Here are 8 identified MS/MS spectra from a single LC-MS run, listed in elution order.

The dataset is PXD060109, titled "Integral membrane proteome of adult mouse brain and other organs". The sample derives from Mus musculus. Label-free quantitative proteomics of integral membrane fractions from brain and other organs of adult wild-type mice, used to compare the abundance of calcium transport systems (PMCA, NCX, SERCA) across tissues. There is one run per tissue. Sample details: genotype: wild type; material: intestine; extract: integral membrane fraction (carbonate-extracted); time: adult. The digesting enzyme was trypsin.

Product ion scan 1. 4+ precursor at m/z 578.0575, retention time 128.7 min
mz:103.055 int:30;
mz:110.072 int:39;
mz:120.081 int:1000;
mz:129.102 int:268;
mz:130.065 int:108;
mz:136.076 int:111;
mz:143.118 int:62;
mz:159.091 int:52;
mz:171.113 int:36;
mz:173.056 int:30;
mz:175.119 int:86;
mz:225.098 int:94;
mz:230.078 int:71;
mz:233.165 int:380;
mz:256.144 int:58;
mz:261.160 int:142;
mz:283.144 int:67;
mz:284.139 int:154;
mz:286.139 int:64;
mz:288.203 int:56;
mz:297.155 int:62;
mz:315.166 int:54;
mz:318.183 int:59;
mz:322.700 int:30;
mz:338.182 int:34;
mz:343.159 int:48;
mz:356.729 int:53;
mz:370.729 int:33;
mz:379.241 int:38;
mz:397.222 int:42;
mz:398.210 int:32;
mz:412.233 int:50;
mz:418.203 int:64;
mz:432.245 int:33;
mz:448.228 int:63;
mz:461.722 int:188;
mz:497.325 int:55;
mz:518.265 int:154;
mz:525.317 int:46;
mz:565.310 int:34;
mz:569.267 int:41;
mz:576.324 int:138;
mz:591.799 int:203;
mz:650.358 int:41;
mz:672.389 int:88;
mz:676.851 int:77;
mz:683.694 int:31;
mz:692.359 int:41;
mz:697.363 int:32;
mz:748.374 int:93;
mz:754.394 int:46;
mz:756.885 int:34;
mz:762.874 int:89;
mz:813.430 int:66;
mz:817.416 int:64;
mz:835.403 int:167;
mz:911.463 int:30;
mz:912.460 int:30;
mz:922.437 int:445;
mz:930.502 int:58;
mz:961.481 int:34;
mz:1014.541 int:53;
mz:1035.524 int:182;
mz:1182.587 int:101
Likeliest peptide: FLKPWLGDGLFLSSGDKWSR (very strong, 99%)
Mods: none
Monoisotopic mass: 2308.2004 Da
Bond coverage: 14 of 19
Observed mass: 2308.201 Da
Peak labels: 175.12 = y1+, 448.23 = y3+, 576.32 = y4+, 748.37 = y6+, 835.40 = y7+, 418.20 = y7++, 922.44 = y8+, 461.72 = y8++, 1035.52 = y9+, 518.27 = y9++, 1182.59 = y10+, 591.80 = y10++, 676.85 = y12++, 762.87 = y14++, 912.46 = y16++, 683.69 = y18+++, 261.16 = b2+, 672.39 = b5+, 1014.54 = b9+, 233.17 = a2+, 143.12 = internal-LG-CO, 171.11 = internal-LG, 173.06 = internal-GD, 230.08 = internal-GDG, 256.14 = internal-PW-CO, 284.14 = internal-PW, 286.14 = internal-LGD, 318.18 = internal-GLF, 343.16 = internal-LGDG, 397.22 = internal-PWL, 412.23 = internal-KPW, 525.32 = internal-LKPW, 120.08 = immonium F, 159.09 = immonium W

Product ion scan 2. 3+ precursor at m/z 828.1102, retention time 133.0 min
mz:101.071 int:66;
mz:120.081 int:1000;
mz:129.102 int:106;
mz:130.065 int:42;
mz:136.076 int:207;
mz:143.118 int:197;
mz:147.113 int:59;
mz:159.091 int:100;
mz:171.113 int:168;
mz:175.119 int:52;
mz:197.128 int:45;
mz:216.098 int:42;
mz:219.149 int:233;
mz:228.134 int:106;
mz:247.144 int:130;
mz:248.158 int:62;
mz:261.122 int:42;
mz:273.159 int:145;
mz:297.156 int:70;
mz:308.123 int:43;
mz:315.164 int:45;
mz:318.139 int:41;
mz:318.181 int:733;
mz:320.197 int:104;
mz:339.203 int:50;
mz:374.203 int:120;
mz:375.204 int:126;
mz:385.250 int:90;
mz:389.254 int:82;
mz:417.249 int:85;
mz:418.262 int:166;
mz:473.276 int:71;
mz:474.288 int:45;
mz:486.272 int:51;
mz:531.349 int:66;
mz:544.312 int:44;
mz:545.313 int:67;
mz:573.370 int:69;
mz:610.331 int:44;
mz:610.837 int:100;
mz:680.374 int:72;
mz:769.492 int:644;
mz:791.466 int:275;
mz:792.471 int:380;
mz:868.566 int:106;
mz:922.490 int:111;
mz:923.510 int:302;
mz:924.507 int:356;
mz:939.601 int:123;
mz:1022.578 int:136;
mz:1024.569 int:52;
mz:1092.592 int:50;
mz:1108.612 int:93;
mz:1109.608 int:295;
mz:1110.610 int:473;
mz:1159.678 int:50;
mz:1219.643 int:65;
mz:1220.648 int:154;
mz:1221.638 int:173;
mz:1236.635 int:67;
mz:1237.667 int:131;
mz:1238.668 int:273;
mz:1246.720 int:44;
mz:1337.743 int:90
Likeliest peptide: KFFGSLPDSWASGYAVPVVTVVR (strong, 90%)
Mods: none
Monoisotopic mass: 2481.3056 Da
Bond coverage: 8 of 22
Observed mass: 2481.309 Da
Peak labels: 175.12 = y1+, 573.37 = y5+, 769.49 = y7+, 385.25 = y7++, 868.57 = y8+, 939.60 = y9+, 1159.68 = y11+, 1246.72 = y12+, 680.37 = b6+, 216.10 = internal-ASG, 308.12 = internal-SGY, 120.08 = immonium F, 136.08 = immonium Y, 159.09 = immonium W

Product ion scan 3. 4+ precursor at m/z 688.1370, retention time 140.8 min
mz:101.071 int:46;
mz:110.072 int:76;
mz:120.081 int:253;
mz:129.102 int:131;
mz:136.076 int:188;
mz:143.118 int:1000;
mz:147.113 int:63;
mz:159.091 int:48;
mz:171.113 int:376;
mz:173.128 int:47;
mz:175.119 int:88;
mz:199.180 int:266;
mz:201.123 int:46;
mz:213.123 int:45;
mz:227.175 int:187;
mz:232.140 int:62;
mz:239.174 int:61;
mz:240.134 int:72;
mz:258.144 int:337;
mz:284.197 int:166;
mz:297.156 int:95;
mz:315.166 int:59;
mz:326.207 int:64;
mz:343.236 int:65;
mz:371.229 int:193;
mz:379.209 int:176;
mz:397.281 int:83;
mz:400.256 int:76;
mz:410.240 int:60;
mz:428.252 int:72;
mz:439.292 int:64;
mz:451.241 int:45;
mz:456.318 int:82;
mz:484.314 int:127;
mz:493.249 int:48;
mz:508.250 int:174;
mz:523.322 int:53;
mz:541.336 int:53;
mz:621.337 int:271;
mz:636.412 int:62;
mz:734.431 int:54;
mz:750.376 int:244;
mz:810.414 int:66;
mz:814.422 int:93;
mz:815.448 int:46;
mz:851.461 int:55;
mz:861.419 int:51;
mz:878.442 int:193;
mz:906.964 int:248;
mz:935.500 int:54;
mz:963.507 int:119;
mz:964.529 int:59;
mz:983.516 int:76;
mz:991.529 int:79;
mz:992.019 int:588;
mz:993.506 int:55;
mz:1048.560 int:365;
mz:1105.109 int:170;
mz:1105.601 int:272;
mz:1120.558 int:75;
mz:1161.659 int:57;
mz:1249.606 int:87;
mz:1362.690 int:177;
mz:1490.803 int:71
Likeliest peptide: GLSGLLLIGLGGAHKLEELQELEFGR (very strong, 99%)
Mods: none
Monoisotopic mass: 2748.5174 Da
Bond coverage: 21 of 25
Observed mass: 2748.519 Da
Peak labels: 175.12 = y1+, 232.14 = y2+, 379.21 = y3+, 508.25 = y4+, 621.34 = y5+, 750.38 = y6+, 878.44 = y7+, 991.53 = y8+, 1120.56 = y9+, 1249.61 = y10+, 1362.69 = y11+, 814.42 = y13++, 906.96 = y16++, 963.51 = y17++, 992.02 = y18++, 1048.56 = y19++, 1105.11 = y20++, 171.11 = b2+, 258.14 = b3+, 315.17 = b4+, 428.25 = b5+, 541.34 = b6+, 861.42 = y7-NH3+, 983.52 = y18-NH3++, 240.13 = b3-H2O+, 297.16 = b4-H2O+, 410.24 = b5-H2O+, 523.32 = b6-H2O+, 636.41 = b7-H2O+, 143.12 = a2+, 400.26 = a5+, 173.13 = internal-LS-CO, 199.18 = internal-LL-CO, 201.12 = internal-LS, 227.18 = internal-LL, 284.20 = internal-GLL, 371.23 = internal-KLE, 397.28 = internal-GLLL, 101.07 = immonium Q, 110.07 = immonium H, 120.08 = immonium F, 1105.60 = y20++ iso1

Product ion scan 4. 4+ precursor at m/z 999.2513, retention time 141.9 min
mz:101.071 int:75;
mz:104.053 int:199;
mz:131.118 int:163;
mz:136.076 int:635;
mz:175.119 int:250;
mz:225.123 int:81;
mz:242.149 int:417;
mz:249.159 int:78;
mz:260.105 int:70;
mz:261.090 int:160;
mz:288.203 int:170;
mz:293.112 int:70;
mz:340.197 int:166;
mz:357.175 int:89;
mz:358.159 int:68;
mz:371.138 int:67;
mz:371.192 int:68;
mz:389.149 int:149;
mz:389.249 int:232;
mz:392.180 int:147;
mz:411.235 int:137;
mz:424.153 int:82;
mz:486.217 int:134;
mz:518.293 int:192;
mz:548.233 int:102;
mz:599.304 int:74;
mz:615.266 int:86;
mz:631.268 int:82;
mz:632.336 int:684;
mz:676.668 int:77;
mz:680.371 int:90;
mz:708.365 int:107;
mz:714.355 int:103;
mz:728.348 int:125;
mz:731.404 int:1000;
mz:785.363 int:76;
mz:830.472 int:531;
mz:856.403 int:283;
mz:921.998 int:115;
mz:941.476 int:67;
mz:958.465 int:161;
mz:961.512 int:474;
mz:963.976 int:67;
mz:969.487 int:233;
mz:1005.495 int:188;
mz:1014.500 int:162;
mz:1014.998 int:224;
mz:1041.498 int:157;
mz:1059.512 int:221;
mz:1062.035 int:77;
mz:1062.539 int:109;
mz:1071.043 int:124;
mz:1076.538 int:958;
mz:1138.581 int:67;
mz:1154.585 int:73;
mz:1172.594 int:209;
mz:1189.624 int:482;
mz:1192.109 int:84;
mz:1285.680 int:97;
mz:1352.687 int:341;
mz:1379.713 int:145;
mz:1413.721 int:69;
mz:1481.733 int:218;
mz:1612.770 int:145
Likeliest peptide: LQDEIDAALPNKAPATYDTLLQMEYLDMVVNETLR (very strong, 99%)
Mods: none
Monoisotopic mass: 3992.9751 Da
Bond coverage: 24 of 34
Observed mass: 3992.976 Da
Peak labels: 175.12 = y1+, 288.20 = y2+, 389.25 = y3+, 518.29 = y4+, 632.34 = y5+, 731.40 = y6+, 830.47 = y7+, 961.51 = y8+, 1076.54 = y9+, 1189.62 = y10+, 1352.69 = y11+, 1481.73 = y12+, 1612.77 = y13+, 242.15 = b2+, 357.18 = b3+, 486.22 = b4+, 599.30 = b5+, 785.36 = b7+, 856.40 = b8+, 969.49 = b9+, 1379.71 = b13+, 963.98 = b18++, 1014.50 = b19++, 1071.04 = b20++, 1059.51 = y9-NH3+, 1172.59 = y10-NH3+, 225.12 = b2-NH3+, 1005.50 = b19-H2O++, 1062.04 = b20-H2O++, 260.11 = internal-QM, 261.09 = internal-ME, 293.11 = internal-EY, 340.20 = internal-PNK, 358.16 = internal-DEI, 371.14 = internal-QME-H2O, 371.19 = internal-IDAA, 389.15 = internal-QME, 392.18 = internal-YLD, 411.24 = internal-PNKA, 424.15 = internal-MEY, 548.23 = internal-PATYD, 101.07 = immonium Q, 104.05 = immonium M, 136.08 = immonium Y, 1015.00 = b19++ iso1, 1062.54 = b20-H2O++ iso1

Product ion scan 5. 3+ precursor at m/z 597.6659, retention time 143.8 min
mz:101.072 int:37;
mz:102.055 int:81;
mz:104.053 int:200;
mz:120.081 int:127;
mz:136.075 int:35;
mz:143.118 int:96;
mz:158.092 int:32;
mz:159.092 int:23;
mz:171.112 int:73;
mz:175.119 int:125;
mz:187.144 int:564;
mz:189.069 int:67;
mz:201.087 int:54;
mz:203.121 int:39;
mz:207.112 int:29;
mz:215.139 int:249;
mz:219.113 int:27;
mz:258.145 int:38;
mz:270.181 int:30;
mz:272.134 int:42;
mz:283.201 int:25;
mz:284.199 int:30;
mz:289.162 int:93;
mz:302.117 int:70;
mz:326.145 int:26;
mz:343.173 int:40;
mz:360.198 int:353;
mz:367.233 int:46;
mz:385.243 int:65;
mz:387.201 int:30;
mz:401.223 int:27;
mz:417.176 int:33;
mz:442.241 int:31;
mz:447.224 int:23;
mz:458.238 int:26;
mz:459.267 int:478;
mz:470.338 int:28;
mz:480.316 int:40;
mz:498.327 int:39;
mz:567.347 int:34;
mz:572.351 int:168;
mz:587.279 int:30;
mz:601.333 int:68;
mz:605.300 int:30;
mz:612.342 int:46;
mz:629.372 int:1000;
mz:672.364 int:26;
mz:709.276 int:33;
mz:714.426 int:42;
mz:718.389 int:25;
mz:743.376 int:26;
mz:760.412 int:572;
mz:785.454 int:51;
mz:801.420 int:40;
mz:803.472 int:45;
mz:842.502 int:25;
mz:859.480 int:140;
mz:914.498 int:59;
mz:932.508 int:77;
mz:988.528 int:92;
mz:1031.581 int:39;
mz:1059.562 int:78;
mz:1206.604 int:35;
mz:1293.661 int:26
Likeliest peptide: TLLGLSFAEVMGLVANR (very strong, 99%)
Mods: none
Monoisotopic mass: 1789.9760 Da
Bond coverage: 13 of 16
Observed mass: 1789.976 Da
Peak labels: 175.12 = y1+, 289.16 = y2+, 360.20 = y3+, 459.27 = y4+, 572.35 = y5+, 629.37 = y6+, 760.41 = y7+, 859.48 = y8+, 988.53 = y9+, 1059.56 = y10+, 1293.66 = y12+, 215.14 = b2+, 385.24 = b4+, 498.33 = b5+, 803.47 = b8+, 932.51 = b9+, 1031.58 = b10+, 158.09 = y1-NH3+, 272.13 = y2-NH3+, 343.17 = y3-NH3+, 442.24 = y4-NH3+, 612.34 = y6-NH3+, 367.23 = b4-H2O+, 480.32 = b5-H2O+, 567.35 = b6-H2O+, 785.45 = b8-H2O+, 914.50 = b9-H2O+, 187.14 = a2+, 143.12 = internal-LG-CO, 171.11 = internal-LG, 189.07 = internal-MG, 201.09 = internal-AE, 219.11 = internal-FA, 258.15 = internal-GLS, 270.18 = internal-GLV, 284.20 = internal-LLG, 401.22 = internal-VMGL, 447.22 = internal-FAEV, 102.06 = immonium E, 104.05 = immonium M, 120.08 = immonium F

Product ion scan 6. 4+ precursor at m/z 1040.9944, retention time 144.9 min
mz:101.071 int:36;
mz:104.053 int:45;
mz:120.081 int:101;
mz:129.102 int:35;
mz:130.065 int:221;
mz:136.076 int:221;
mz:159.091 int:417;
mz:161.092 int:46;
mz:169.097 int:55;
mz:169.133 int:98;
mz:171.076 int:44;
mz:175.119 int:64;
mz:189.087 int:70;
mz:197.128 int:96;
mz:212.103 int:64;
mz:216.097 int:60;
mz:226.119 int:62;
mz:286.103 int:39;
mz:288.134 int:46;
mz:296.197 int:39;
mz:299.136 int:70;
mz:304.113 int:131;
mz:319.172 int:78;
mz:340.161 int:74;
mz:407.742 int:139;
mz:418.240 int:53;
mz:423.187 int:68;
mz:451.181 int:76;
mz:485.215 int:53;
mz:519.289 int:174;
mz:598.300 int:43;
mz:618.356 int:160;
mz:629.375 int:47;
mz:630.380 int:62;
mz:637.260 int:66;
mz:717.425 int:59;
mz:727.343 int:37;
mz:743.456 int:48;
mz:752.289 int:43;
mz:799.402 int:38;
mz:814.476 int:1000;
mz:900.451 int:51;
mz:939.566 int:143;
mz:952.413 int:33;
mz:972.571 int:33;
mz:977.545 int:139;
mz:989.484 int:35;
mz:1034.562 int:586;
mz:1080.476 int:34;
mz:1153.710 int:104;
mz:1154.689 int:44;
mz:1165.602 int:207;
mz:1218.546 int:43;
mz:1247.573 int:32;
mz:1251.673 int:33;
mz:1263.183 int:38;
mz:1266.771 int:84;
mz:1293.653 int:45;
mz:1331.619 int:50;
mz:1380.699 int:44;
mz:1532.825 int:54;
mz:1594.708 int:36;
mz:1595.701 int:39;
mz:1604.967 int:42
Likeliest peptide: TSDFWDSLQEASNLPVKEVMDTWTSQMGYPVVTVSGR (very strong, 99%)
Mods: none
Monoisotopic mass: 4159.9507 Da
Bond coverage: 20 of 36
Observed mass: 4159.948 Da
Peak labels: 175.12 = y1+, 319.17 = y3+, 418.24 = y4+, 519.29 = y5+, 618.36 = y6+, 717.43 = y7+, 814.48 = y8+, 407.74 = y8++, 977.55 = y9+, 1034.56 = y10+, 1165.60 = y11+, 1293.65 = y12+, 1380.70 = y13+, 189.09 = b2+, 304.11 = b3+, 451.18 = b4+, 637.26 = b5+, 752.29 = b6+, 952.41 = b8+, 1594.71 = b14+, 1247.57 = b22++, 171.08 = b2-H2O+, 286.10 = b3-H2O+, 1331.62 = b23-H2O++, 161.09 = a2+, 423.19 = a4+, 169.13 = internal-PV-CO, 197.13 = internal-PV, 216.10 = internal-SQ, 288.13 = internal-TW, 296.20 = internal-PVV, 101.07 = immonium Q, 104.05 = immonium M, 120.08 = immonium F, 136.08 = immonium Y, 159.09 = immonium W, 1595.70 = b14+ iso1

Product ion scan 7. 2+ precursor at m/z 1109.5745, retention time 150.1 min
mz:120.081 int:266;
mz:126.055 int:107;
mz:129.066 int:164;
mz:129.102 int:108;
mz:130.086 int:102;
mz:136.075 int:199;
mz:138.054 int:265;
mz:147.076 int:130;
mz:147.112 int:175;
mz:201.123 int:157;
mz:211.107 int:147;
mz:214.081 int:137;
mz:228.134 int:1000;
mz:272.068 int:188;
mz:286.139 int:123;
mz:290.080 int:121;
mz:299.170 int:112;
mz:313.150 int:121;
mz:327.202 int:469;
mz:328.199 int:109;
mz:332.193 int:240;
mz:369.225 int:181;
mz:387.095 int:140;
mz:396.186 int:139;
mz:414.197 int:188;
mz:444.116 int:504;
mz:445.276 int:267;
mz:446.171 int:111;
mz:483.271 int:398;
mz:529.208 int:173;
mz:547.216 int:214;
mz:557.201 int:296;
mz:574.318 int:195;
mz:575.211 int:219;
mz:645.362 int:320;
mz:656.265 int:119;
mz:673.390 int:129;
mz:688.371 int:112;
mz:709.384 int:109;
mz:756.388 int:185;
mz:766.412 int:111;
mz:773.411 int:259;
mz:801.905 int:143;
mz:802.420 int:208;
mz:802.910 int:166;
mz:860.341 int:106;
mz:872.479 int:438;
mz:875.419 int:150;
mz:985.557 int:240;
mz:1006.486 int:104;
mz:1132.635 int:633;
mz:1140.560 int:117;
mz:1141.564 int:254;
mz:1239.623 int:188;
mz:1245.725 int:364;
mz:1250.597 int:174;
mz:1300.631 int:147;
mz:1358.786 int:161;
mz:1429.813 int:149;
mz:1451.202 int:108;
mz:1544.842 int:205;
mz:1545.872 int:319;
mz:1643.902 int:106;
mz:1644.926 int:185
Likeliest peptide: EC(cam)DGLVDALIFIVQAEIGQK (very strong, 99%)
Mods: carbamidomethylation on C2
Monoisotopic mass: 2217.1351 Da
Bond coverage: 14 of 19
Observed mass: 2217.134 Da
Peak labels: 147.11 = y1+, 332.19 = y3+, 445.28 = y4+, 574.32 = y5+, 645.36 = y6+, 773.41 = y7+, 872.48 = y8+, 985.56 = y9+, 1132.64 = y10+, 1245.73 = y11+, 1358.79 = y12+, 1544.84 = y14+, 290.08 = b2+, 575.21 = b5+, 860.34 = b8+, 129.10 = y1-H2O+, 130.09 = y1-NH3+, 756.39 = y7-NH3+, 272.07 = b2-H2O+, 387.10 = b3-H2O+, 444.12 = b4-H2O+, 557.20 = b5-H2O+, 656.27 = b6-H2O+, 547.22 = a5+, 286.14 = internal-DGL, 299.17 = internal-VQA, 446.17 = internal-C(cam)DGL, 120.08 = immonium F
Probable second peptide in the scan: VQVVATEVGGSSLSSTADFHLVLTDVNDNPPR (3+, m/z 1108.90): 228.13 = b2+, 327.20 = b3+, 369.23 = y3+, 1140.56 = y10+, 1239.62 = y11+

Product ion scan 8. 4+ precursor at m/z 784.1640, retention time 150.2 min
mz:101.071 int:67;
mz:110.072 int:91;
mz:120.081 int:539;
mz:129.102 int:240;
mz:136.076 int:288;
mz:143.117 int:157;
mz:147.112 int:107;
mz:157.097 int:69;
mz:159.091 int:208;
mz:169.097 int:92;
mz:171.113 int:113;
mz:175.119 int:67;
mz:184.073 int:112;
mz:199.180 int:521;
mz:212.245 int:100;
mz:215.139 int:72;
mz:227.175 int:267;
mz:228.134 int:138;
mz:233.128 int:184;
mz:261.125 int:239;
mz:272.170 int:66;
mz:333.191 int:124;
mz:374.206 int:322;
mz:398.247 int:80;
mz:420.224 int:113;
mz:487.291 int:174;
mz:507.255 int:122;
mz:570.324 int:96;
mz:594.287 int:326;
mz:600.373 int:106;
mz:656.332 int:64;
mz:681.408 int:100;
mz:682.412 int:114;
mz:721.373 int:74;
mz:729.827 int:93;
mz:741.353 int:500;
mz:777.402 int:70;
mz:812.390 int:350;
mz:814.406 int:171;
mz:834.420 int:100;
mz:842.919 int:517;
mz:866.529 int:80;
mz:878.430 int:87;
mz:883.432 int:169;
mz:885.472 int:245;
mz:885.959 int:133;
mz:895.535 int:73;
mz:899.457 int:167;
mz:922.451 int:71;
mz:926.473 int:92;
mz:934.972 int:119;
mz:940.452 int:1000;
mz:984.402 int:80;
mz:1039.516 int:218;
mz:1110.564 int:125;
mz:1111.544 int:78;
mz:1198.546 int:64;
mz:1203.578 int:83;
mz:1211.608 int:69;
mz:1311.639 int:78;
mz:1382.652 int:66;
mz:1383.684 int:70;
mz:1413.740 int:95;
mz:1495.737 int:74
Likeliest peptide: LLPYLITLGDAVHNFADGLAVGAAFSSSWK (strong, 90%)
Mods: none
Monoisotopic mass: 3132.6284 Da
Bond coverage: 14 of 29
Observed mass: 3132.627 Da
Peak labels: 147.11 = y1+, 333.19 = y2+, 420.22 = y3+, 507.26 = y4+, 594.29 = y5+, 741.35 = y6+, 812.39 = y7+, 883.43 = y8+, 940.45 = y9+, 1039.52 = y10+, 1110.56 = y11+, 227.18 = b2+, 487.29 = b4+, 600.37 = b5+, 129.10 = y1-H2O+, 199.18 = a2+, 143.12 = internal-LG-CO, 157.10 = internal-VG, 171.11 = internal-LG, 215.14 = internal-IT, 228.13 = internal-AVG, 233.13 = internal-PY-CO, 261.13 = internal-PY, 374.21 = internal-LPY, 110.07 = immonium H, 120.08 = immonium F, 136.08 = immonium Y, 159.09 = immonium W